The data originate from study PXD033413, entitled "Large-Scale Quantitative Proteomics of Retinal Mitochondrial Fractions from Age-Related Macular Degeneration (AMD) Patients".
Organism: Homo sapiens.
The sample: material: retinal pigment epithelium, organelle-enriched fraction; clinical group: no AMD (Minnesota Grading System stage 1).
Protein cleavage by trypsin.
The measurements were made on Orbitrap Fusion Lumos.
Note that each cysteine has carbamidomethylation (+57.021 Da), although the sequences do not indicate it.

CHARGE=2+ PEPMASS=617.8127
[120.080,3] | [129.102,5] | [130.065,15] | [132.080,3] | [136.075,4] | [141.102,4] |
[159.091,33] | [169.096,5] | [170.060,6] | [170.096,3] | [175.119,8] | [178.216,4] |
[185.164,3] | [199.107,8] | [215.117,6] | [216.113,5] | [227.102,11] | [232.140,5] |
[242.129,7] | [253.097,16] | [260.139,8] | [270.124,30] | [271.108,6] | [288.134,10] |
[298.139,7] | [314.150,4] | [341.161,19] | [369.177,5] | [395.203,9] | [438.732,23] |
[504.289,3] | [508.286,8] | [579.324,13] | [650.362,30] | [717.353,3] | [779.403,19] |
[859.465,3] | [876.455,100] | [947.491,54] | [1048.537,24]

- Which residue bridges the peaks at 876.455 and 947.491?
  Difference 71.036, in line with alanine (A) (residue mass 71.037).

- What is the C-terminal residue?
  R (arginine).

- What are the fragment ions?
  175.119 → y1 +R
232.140 → y2 +G
395.203 → y3 +Y
508.286 → y4 +L
579.324 → y5 +A
650.362 → y6 +A
779.403 → y7 +E
876.455 → y8 +P
438.732 → y8^2
947.491 → y9 +A
1048.537 → y10 +T
288.134 → b2 +WT
270.124 → b2-18
341.161 → b3-18
260.139 → a2
141.102 → int AP-28
169.096 → int AP
199.107 → int PE-28
227.102 → int PE
298.139 → int APE
369.177 → int APEA
136.075 → immonium Y
159.091 → immonium W

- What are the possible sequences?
  1. WTAPEAALYGR (very strong)

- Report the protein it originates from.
  Tyrosine-protein kinase Yes (YES1, P07947), residues 438 to 448 (shared; other genes: 2).

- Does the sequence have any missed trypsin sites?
  Zero missed sites.

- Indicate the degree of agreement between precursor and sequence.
  Theoretical m/z = 617.8144, thus error = -2.7 ppm.